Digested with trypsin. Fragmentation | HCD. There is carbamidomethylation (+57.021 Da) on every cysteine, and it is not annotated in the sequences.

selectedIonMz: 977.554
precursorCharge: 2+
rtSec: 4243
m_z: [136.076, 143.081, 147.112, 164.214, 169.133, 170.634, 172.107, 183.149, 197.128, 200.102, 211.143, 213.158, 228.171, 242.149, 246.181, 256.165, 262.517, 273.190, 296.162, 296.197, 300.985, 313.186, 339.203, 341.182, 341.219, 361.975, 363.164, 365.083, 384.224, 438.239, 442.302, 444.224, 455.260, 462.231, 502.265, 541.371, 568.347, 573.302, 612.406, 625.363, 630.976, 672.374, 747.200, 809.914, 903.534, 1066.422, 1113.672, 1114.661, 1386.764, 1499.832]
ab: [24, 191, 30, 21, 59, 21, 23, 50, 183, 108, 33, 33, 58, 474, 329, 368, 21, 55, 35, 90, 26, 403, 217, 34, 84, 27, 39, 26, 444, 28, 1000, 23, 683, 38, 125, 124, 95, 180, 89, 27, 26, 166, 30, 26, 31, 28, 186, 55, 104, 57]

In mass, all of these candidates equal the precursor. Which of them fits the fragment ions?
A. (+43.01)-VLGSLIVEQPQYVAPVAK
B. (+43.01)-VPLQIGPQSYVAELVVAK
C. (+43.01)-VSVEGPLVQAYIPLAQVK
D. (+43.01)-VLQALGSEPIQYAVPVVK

The answer is D. Matched b and y ion counts: 4 for A, 2 for B, 3 for C and 15 for D.

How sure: confident, 99%
Peak labels: y1 = 147.112, y2 = 246.181, y4 = 442.302, y5 = 541.371, y6 = 612.406, y8 = 903.534, y10 = 1113.672, y13 = 1386.764, y14 = 1499.832, b1 = 143.081, b2 = 256.165, b3 = 384.224, b4 = 455.260, b5 = 568.347, b6 = 625.363, b4-17 = 438.239, a2 = 228.171, int. VP-28 = 169.133, int. QA-28 = 172.107, int. PI-28 = 183.149, int. VP = 197.128, int. QA = 200.102, int. PI = 211.143, int. LQ = 242.149, int. VPV = 296.197, int. LQA = 313.186, int. PIQ = 339.203, int. QYA = 363.164, int. QYAV = 462.231, int. PIQY = 502.265, int. PIQYA = 573.302, int. PIQYAV = 672.374, imm. Y = 136.076